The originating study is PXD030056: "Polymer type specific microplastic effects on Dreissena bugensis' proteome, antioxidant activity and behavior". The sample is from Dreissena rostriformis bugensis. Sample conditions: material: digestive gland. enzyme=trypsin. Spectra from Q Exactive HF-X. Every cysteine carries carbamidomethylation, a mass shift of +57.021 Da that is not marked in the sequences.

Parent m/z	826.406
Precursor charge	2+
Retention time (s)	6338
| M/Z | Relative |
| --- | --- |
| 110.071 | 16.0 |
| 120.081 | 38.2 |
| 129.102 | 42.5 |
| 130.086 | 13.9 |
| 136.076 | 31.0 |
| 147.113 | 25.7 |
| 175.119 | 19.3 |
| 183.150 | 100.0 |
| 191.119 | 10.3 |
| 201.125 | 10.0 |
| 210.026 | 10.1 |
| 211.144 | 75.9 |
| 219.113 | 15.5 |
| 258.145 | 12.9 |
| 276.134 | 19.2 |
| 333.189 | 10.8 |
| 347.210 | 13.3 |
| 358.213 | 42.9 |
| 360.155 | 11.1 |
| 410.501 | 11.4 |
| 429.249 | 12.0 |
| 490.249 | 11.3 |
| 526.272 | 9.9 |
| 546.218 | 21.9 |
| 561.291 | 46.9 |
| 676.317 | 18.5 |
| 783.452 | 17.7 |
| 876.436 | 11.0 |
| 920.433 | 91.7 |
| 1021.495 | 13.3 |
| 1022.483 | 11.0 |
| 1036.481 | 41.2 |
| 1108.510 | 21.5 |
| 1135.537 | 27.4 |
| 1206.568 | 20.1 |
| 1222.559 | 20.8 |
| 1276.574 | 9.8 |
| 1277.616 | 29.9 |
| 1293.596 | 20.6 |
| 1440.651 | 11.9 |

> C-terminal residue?
That is arginine (R).

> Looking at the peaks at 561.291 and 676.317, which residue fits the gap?
That is a gap of 115.026, so it matches aspartate (D) (residue mass 115.027).

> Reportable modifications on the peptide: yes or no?
No, there is none to report.

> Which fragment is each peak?
120.081: F immonium; 175.119: y1; 191.119: a2; 219.113: b2; 276.134: b3; 333.189: y3; 561.291: y5; 676.317: y6; 876.436: y8; 1036.481: y9; 1135.537: y10; 1206.568: y11; 1277.616: y12

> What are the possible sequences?
AFGVAAVCVTDIDASR
Estimated probability: 99%

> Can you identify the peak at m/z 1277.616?
Ion: y12. m/z: 1277.616. Corresponds to the last 12 residues (AAVCVTDIDASR), charge 1+.

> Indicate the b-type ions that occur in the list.
b2 and b3.